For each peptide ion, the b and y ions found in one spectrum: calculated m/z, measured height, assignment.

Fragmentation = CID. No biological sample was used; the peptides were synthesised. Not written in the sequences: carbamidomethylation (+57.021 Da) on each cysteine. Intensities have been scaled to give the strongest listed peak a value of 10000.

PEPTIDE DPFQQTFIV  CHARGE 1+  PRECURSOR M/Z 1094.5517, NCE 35
488.214  300 = b_4
607.345  100 = y_5
616.273  600 = b_5
717.320  900 = b_6
735.404  200 = y_6
864.389  4600 = b_7
977.473  10000 = b_8

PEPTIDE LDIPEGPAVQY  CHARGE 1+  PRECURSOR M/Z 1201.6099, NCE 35
568.298  100 = b_5
577.298  1100 = y_5
634.320  1899 = y_6
793.409  400 = b_8
860.415  10000 = y_8
892.477  4199 = b_9
973.499  2000 = y_9
1020.536  3401 = b_10

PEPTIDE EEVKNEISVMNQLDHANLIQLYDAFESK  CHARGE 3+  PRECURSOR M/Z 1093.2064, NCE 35
358.161  200 = b_3
363.187  200 = y_3
486.256  300 = b_4
486.737  200 = y_8^2+
510.256  900 = y_4
550.767  300 = y_9^2+
580.287  200 = b_10^2+
581.293  3501 = y_5
600.299  400 = b_5
607.309  300 = y_10^2+
637.308  200 = b_11^2+
663.851  400 = y_11^2+
696.320  2500 = y_6
701.338  400 = b_12^2+
720.872  400 = y_12^2+
729.341  900 = b_6
757.880  200 = b_13^2+
815.393  700 = b_14^2+
824.920  2400 = y_14^2+
842.425  1400 = b_7
859.383  4700 = y_7
882.434  1200 = y_15^2+
883.923  1100 = b_15^2+
919.441  1200 = b_16^2+
929.457  700 = b_8
938.976  600 = y_16^2+
972.467  3401 = y_8
976.463  2000 = b_17^2+
1003.005  2000 = y_17^2+
1028.526  1400 = b_9
1033.005  1700 = b_18^2+
1060.026  3601 = y_18^2+
1100.526  2000 = y_9
1125.547  4900 = y_19^2+
1153.576  1700 = b_20^2+
1159.566  600 = b_10
1175.081  1200 = y_20^2+
1210.118  1801 = b_21^2+
1213.610  3701 = y_10
1218.597  8701 = y_21^2+
1273.609  700 = b_11
1275.139  5898 = y_22^2+
1291.650  1100 = b_22^2+
1326.694  1899 = y_11
1339.660  5298 = y_23^2+
1349.163  3000 = b_23^2+
1384.682  1100 = b_24^2+
1396.682  10000 = y_24^2+
1401.668  200 = b_12
1440.737  3401 = y_12
1458.216  1300 = b_25^2+
1460.729  2500 = y_25^2+
1510.263  900 = y_26^2+
1511.774  2200 = y_13
1514.752  1000 = b_13
1522.737  2700 = b_26^2+
1566.253  400 = b_27^2+
1574.785  700 = y_27^2+
1629.779  1400 = b_14
1648.833  500 = y_14
1763.860  600 = y_15
1876.944  200 = y_16

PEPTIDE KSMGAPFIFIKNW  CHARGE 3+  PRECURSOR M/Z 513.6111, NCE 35
205.097  1300 = y_1
280.663  400 = y_4^2+
286.647  400 = b_6^2+
319.140  600 = y_2
347.175  200 = b_3
354.197  10000 = y_5^2+
360.181  600 = b_7^2+
404.196  300 = b_4
410.739  2900 = y_6^2+
416.723  4500 = b_8^2+
447.235  3799 = y_3
475.233  900 = b_5
484.274  300 = y_7^2+
490.257  6499 = b_9^2+
532.800  500 = y_8^2+
546.799  3301 = b_10^2+
560.319  5898 = y_4
568.319  200 = y_9^2+
572.286  400 = b_6
596.829  200 = y_10^2+
610.847  800 = b_11^2+
662.350  300 = y_11^2+
667.868  2900 = b_12^2+
705.866  600 = y_12^2+
707.388  9102 = y_5
719.354  6699 = b_7
820.472  600 = y_6
832.439  6299 = b_8
979.507  700 = b_9
1092.591  100 = b_10

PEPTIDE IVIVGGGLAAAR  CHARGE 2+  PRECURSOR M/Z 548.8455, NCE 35
175.119  400 = y_1
213.160  1100 = b_2
246.156  1100 = y_2
279.672  100 = y_6^2+
317.193  2900 = y_3
386.227  100 = y_9^2+
388.230  2400 = y_4
425.312  100 = b_4
442.769  100 = y_10^2+
482.334  5601 = b_5
492.303  300 = y_11^2+
501.314  900 = y_5
539.355  1899 = b_6
558.336  3501 = y_6
596.377  700 = b_7
615.357  10000 = y_7
672.379  400 = y_8
709.461  2000 = b_8
780.498  2800 = b_9
851.535  1700 = b_10
884.531  100 = y_10
922.572  700 = b_11

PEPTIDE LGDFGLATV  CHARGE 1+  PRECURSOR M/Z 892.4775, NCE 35
286.140  200 = b_3
403.255  400 = y_4
433.208  200 = b_4
460.277  400 = y_5
490.230  1400 = b_5
603.314  5498 = b_6
607.345  800 = y_6
674.351  10000 = b_7
722.372  200 = y_7
775.398  7598 = b_8
779.393  100 = y_8

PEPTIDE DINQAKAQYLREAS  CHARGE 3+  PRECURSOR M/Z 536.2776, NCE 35
229.118  1500 = b_2
288.161  100 = y_5^2+
343.161  500 = b_3
369.693  600 = y_6^2+
371.198  200 = b_7^2+
433.722  200 = y_7^2+
435.227  900 = b_8^2+
462.231  900 = y_4
469.241  600 = y_8^2+
471.220  700 = b_4
516.759  1300 = b_9^2+
542.257  300 = b_5
568.807  5098 = y_10^2+
573.301  400 = b_10^2+
575.315  1300 = y_5
632.836  1300 = y_11^2+
651.352  400 = b_11^2+
670.352  300 = b_6
689.857  10000 = y_12^2+
715.873  1500 = b_12^2+
738.378  1700 = y_6
741.389  300 = b_7
751.392  6499 = b_13^2+
866.437  100 = y_7
869.448  400 = b_8
937.474  100 = y_8

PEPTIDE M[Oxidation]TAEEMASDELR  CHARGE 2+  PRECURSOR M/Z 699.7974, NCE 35
249.090  1300 = b_2
288.203  500 = y_2
320.127  400 = b_3
417.246  600 = y_3
449.170  800 = b_4
475.716  100 = y_8^2+
532.273  1300 = y_4
540.237  200 = y_9^2+
578.213  1000 = b_5
619.305  3601 = y_5
626.280  300 = y_11^2+
690.342  10000 = y_6
709.253  300 = b_6
780.290  1100 = b_7
821.382  3201 = y_7
867.322  600 = b_8
950.425  2900 = y_8
982.349  400 = b_9
1079.467  3000 = y_9
1111.392  300 = b_10
1150.505  2300 = y_10
1224.476  400 = b_11
1251.552  300 = y_11

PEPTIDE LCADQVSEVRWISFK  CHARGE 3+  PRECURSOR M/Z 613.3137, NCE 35
274.122  400 = b_2
468.277  200 = y_7^2+
576.314  900 = y_9^2+
625.848  200 = y_10^2+
689.878  600 = y_11^2+
747.391  1300 = y_12^2+
774.345  100 = b_7
782.910  10000 = y_13^2+
862.925  2100 = y_14^2+

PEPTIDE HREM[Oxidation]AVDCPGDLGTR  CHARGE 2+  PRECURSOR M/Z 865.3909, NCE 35
446.272  7271 = y_4
715.373  454 = y_7
855.378  5908 = b_7
875.404  10000 = y_8
1284.510  5454 = b_11

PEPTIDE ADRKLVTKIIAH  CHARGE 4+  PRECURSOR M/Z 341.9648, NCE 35
156.077  3650 = y_1
170.603  159 = y_3^2+
187.071  793 = b_2
227.114  4919 = y_2
228.478  635 = b_6^3+
236.137  317 = b_4^2+
291.192  1428 = y_5^2+
292.679  1904 = b_5^2+
298.864  1746 = y_8^3+
304.859  635 = b_8^3+
380.248  317 = b_10^3+
391.250  2539 = y_7^2+
392.737  952 = b_7^2+
393.596  9204 = y_10^3+
403.927  635 = b_11^3+
431.938  2063 = y_11^3+
447.792  1111 = y_8^2+
453.282  1904 = y_4
456.785  10000 = b_8^2+
471.267  1111 = b_4
513.327  476 = b_9^2+
569.869  159 = b_10^2+
581.377  317 = y_5
584.352  159 = b_5
683.420  476 = b_6

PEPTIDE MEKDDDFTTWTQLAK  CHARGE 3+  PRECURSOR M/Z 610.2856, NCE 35
218.150  909 = y_2
261.090  454 = b_2
331.234  454 = y_3
373.713  1818 = y_6^2+
424.237  4092 = y_7^2+
441.171  1364 = b_7^2+
459.293  2273 = y_4
474.761  1364 = y_8^2+
491.695  4546 = b_8^2+
542.219  4092 = b_9^2+
548.295  454 = y_9^2+
560.340  7729 = y_5
635.258  1818 = b_10^2+
685.782  1818 = b_11^2+
734.266  454 = b_6
746.420  10000 = y_6
749.811  909 = b_12^2+
784.883  909 = y_13^2+
806.353  2727 = b_13^2+
841.872  5000 = b_14^2+
847.467  4546 = y_7
849.404  1818 = y_14^2+
881.335  1818 = b_7
948.515  1364 = y_8
982.382  1818 = b_8
1083.430  909 = b_9